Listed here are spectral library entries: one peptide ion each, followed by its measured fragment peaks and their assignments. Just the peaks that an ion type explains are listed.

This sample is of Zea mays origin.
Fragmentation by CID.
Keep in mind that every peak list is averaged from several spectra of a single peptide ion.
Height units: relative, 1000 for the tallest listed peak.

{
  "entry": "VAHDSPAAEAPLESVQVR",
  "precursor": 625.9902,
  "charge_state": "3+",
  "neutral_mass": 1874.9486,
  "peak_list": [[340.180, 57, "int(PLE)"], [402.239, 69, "y3"], [423.192, 47, "b4"], [439.697, 190, "b9++"], [464.258, 526, "y8++"], [475.214, 110, "b10++"], [499.777, 118, "y9++"], [501.306, 88, "y4"], [510.222, 142, "b5"], [588.337, 361, "y5"], [678.310, 343, "b7"], [699.367, 45, "y6-H2O"], [717.378, 640, "y6"], [721.351, 61, "a8"], [749.347, 494, "b8"], [830.461, 390, "y7"], [850.390, 58, "a9"], [878.387, 575, "b9"], [909.502, 41, "y8-H2O"], [910.492, 42, "y8-NH3"], [921.430, 54, "a10"], [927.513, 1000, "y8"], [931.414, 36, "b10-H2O"], [949.423, 667, "b10"], [998.549, 96, "y9"]]
}
Certainty: 0.99

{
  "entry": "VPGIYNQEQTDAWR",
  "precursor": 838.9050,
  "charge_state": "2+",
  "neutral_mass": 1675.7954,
  "peak_list": [[268.161, 52, "int(PGI)"], [339.233, 157, "a4"], [361.194, 82, "y2"], [367.228, 169, "b4"], [431.222, 72, "int(PGIY)"], [432.228, 191, "y3"], [502.296, 78, "a5"], [530.291, 199, "b5"], [547.256, 110, "y4"], [644.331, 122, "b6"], [648.297, 162, "y5"], [655.784, 63, "y10++"], [772.392, 97, "b7"], [776.357, 208, "y6"], [789.358, 1000, "y13++"], [829.883, 85, "precursor-H2O++"], [830.380, 324, "precursor-NH3++"], [905.399, 232, "y7"], [1033.455, 169, "y8"], [1147.494, 225, "y9"], [1245.557, 64, "b11"], [1310.557, 191, "y10"], [1480.666, 70, "y12"]]
}
Certainty: 0.99